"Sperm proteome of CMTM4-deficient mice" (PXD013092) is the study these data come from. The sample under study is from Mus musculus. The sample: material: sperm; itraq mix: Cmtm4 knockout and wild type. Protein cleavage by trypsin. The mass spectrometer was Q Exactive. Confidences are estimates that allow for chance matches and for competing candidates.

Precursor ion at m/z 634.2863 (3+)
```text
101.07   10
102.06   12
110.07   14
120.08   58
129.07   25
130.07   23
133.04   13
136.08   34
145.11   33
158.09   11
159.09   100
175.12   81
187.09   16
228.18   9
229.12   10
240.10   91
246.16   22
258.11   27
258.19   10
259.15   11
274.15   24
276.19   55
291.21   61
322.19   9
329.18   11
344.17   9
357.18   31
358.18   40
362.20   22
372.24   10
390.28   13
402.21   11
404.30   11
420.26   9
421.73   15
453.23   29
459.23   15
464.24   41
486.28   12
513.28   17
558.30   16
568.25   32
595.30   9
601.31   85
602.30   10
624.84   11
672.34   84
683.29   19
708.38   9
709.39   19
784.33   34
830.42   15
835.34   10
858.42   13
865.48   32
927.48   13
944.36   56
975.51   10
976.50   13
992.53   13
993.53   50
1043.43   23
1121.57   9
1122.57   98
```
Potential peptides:
* [+144.1021]-NINDAWVC[+57.0215]TN[+0.9840]DMFR (0.99)
PTMs: an iTRAQ 4-plex tag on the N-terminus, carbamidomethylation on C8 and deamidation on N10
Formula: C78[13C]3H121N22[15N]O26S2
Monoisotopic mass: 1899.8366 Da
Precursor mass error: +0.3 ppm
Bonds covered: 13 of 13
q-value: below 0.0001
Precursor neutral mass: 1899.837 Da
Ion assignments:
```text
101.07   10 = ?
102.06   12 = ?
110.07   14 = ?
120.08   58 = immonium F
129.07   25 = ?
130.07   23 = ?
133.04   13 = immonium C(cam)
136.08   34 = ?
145.11   33 = whole tag
158.09   11 = y1-17
159.09   100 = immonium W
175.12   81 = y1
187.09   16 = ?
228.18   9 = ?
229.12   10 = ?
240.10   91 = ?
246.16   22 = ?
258.11   27 = ?
258.19   10 = ?
259.15   11 = b1
274.15   24 = ?
276.19   55 = ?
291.21   61 = ?
322.19   9 = y2
329.18   11 = ?
344.17   9 = ?
357.18   31 = ?
358.18   40 = ?
362.20   22 = ?
372.24   10 = b2
390.28   13 = ?
402.21   11 = ?
404.30   11 = ?
420.26   9 = ?
421.73   15 = ?
453.23   29 = y3
459.23   15 = ?
464.24   41 = ?
486.28   12 = b3
513.28   17 = ?
558.30   16 = ?
568.25   32 = y4
595.30   9 = ?
601.31   85 = b4
602.30   10 = ?
624.84   11 = ?
672.34   84 = b5
683.29   19 = y5
708.38   9 = ?
709.39   19 = ?
784.33   34 = y6
830.42   15 = a6
835.34   10 = ?
858.42   13 = b6
865.48   32 = ?
927.48   13 = ?
944.36   56 = y7
975.51   10 = ?
976.50   13 = ?
992.53   13 = ?
993.53   50 = ?
1043.43   23 = y8
1121.57   9 = ?
1122.57   98 = ?
```